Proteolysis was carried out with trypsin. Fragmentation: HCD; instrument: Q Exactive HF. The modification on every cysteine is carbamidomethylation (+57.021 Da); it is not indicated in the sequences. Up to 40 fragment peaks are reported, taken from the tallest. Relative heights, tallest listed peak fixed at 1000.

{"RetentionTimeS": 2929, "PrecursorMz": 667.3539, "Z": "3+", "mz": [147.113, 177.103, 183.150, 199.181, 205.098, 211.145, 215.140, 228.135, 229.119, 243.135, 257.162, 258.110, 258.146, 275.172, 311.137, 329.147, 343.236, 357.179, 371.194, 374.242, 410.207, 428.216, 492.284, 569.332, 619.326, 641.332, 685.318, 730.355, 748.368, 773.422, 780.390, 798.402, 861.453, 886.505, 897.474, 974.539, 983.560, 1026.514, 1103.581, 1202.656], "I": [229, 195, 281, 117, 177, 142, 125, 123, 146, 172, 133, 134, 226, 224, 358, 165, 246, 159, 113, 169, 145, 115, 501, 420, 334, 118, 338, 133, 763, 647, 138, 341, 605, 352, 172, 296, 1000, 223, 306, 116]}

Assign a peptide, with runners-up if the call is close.
EAQVQELVELIENMVQK
ID confidence: 0.99
Lower-ranked matches: none close

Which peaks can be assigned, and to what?
y(1) 147.113
y(2) 275.172
y(3) 374.242
y(5) 619.326
y(6) 748.368
y(7) 861.453
y(8) 974.539
y(9) 1103.581
y(10) 1202.656
b(3) 329.147
b(4) 428.216
b(6) 685.318
b(7) 798.402
b(8) 897.474
b(9) 1026.514
y(2)-H2O 257.162
y(2)-NH3 258.146
y(6)-H2O 730.355
b(3)-H2O 311.137
b(4)-H2O 410.207
b(7)-H2O 780.390
internal EL-CO 215.140
internal QV 228.135
internal VE 229.119
internal EL 243.135
internal QE 258.110
internal VQE 357.179
internal QEL 371.194
Probable second peptide in the scan: GFFPLGFPEPVK, 2+, precursor 667.86. Ions: b(2) 205.098, y(3) 343.236, y(5) 569.332, y(7) 773.422, y(8) 886.505, y(9) 983.560